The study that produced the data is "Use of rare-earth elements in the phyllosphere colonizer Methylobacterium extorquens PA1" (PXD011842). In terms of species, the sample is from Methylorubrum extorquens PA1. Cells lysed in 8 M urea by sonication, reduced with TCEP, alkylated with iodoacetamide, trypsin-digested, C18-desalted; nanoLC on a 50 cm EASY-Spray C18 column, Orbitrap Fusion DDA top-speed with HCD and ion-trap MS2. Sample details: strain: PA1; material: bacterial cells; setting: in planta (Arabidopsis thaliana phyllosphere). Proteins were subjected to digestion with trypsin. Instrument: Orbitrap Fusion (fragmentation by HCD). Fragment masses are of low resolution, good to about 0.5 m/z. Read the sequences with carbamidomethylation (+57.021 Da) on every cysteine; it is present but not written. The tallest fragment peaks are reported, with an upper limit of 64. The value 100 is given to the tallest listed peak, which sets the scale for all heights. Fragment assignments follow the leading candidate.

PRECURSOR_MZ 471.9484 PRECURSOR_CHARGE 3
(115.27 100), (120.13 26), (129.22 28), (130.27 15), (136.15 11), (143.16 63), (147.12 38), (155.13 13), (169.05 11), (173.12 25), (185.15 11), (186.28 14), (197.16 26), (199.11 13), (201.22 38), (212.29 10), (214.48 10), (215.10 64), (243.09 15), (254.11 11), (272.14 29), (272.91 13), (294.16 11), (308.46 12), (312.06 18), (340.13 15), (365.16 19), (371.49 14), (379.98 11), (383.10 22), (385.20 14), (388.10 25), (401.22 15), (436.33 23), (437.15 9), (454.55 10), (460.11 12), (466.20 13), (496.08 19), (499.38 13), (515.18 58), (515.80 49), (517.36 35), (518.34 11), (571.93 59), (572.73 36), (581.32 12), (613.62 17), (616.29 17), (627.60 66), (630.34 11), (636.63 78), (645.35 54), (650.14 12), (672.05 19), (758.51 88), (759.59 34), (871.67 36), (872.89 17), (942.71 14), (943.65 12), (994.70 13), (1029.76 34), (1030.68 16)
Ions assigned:
147.12: y1
517.36: y4
645.35: y5
758.51: y6
379.98: y6(2+)
871.67: y7
436.33: y7(2+)
942.71: y8
1029.76: y9
515.18: y9(2+)
571.93: y10(2+)
636.63: y11(2+)
672.05: y12(2+)
143.16: b2
272.14: b3
385.20: b4
254.11: b3-H2O
466.20: precursor-H2O(3+)
518.34: y4 13C
759.59: y6 13C
1030.68: y9 13C
Proposed peptides:
1. AAEISAILKEQIK (confidence 99%)
Calculated mass: 1412.8239 Da
Precursor mass error: -0.4 ppm
Bonds covered: 10 of 12
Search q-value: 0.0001
From protein: ATP synthase subunit alpha (atpA, A9W2R3)
Species: Methylorubrum extorquens
Observed mass: 1412.823 Da